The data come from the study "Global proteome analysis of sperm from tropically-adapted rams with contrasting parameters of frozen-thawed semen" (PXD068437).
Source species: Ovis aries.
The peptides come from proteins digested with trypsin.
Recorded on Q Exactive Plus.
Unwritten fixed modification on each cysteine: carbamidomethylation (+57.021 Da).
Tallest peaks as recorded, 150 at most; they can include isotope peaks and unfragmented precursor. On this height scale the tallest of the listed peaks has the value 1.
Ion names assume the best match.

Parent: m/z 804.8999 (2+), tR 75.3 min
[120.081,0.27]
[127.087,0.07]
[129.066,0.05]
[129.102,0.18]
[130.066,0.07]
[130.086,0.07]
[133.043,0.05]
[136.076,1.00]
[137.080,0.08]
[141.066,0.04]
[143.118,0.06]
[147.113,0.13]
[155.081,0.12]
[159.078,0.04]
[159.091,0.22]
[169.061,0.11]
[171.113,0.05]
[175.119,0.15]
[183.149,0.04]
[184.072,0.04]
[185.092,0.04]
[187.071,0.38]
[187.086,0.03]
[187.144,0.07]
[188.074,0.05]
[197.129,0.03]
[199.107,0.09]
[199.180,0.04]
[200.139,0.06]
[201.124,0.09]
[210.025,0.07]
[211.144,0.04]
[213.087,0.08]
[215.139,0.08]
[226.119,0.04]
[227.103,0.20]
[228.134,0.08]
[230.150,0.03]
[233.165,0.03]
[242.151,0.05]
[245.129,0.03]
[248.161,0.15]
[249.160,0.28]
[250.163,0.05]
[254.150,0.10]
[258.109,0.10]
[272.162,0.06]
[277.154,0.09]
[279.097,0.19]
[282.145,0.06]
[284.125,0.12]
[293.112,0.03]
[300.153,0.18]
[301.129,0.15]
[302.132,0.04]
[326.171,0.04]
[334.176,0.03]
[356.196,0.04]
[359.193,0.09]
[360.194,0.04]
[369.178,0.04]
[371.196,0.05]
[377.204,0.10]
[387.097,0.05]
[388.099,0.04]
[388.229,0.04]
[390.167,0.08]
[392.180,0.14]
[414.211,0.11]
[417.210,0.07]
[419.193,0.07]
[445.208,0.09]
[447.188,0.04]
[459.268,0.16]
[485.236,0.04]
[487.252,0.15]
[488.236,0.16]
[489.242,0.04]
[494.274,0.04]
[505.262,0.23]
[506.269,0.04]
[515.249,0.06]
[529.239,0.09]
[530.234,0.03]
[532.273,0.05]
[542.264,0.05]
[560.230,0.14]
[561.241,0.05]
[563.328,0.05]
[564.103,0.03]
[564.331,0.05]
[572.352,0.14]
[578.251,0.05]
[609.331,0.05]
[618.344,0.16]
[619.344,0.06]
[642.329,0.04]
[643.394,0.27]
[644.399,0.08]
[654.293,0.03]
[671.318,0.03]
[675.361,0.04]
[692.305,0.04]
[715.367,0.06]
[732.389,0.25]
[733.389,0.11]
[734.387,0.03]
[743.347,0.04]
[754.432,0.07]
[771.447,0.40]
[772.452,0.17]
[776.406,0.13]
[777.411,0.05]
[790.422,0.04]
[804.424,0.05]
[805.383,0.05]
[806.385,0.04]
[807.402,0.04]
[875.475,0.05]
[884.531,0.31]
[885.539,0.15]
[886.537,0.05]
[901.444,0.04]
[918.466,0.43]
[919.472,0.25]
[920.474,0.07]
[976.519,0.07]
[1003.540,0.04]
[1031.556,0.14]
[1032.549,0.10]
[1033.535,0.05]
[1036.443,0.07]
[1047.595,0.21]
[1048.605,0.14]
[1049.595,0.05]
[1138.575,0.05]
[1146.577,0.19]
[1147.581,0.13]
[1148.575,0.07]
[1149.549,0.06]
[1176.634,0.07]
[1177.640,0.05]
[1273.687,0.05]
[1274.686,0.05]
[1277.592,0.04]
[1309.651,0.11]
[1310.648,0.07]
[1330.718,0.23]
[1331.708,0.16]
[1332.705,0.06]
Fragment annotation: 147.113: y1+ | 248.161: y2+ | 377.204: y3+ | 505.262: y4+ | 618.344: y5+ | 732.389: y6+ | 918.466: y7+ | 1031.556: y8+ | 1146.577: y9+ | 1309.651: y10+ | 187.071: b2+ | 300.153: b3+ | 578.251: b5+ | 129.102: y1-H2O+ | 130.086: y1-NH3+ | 230.150: y2-H2O+ | 359.193: y3-H2O+ | 487.252: y4-H2O+ | 488.236: y4-NH3+ | 715.367: y6-NH3+ | 901.444: y7-NH3+ | 169.061: b2-H2O+ | 282.145: b3-H2O+ | 445.208: b4-H2O+ | 560.230: b5-H2O+ | 159.078: a2+ | 272.162: a3+ | 143.118: internal-GL-CO | 171.113: internal-GL | 200.139: internal-NI-CO | 228.134: internal-NI | 242.151: internal-IQ | 258.109: internal-QE | 279.097: internal-YD | 301.129: internal-WN | 356.196: internal-NIQ | 371.196: internal-IQE | 392.180: internal-LYD | 414.211: internal-IWN | 485.236: internal-NIQE | 529.239: internal-DIWN | 136.076: imm. Y | 159.091: imm. W | 137.080: imm. Y 13C | 188.074: b2+ 13C | 302.132: internal-WN 13C | 360.194: y3-H2O+ 13C | 489.242: y4-NH3+ 13C | 506.269: y4+ 13C | 619.344: y5+ 13C | 733.389: y6+ 13C | 734.387: y6+ 13C2 | 919.472: y7+ 13C | 920.474: y7+ 13C2 | 1147.581: y9+ 13C | 1148.575: y9+ 13C2 | 1310.648: y10+ 13C
Candidate sequences:
1. EGLYDIWNIQETK: almost certain, 99%
Calculated monoisotopic mass: 1607.7831 Da | Mass error: +1.3 ppm | Backbone bonds with an ion: 11 of 12 | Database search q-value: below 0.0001 | Observed mass: 1607.785 Da
Probably co-isolated: YLGPEYLQAIANVR, charge 2, m/z 803.93; its peaks: 175.119: y1+ | 277.154: b2+ | 334.176: b3+ | 388.229: y3+ | 459.268: y4+ | 572.352: y5+ | 771.447: y7+ | 884.531: y8+ | 1047.595: y9+ | 1176.634: y10+ | 1273.687: y11+ | 1330.718: y12+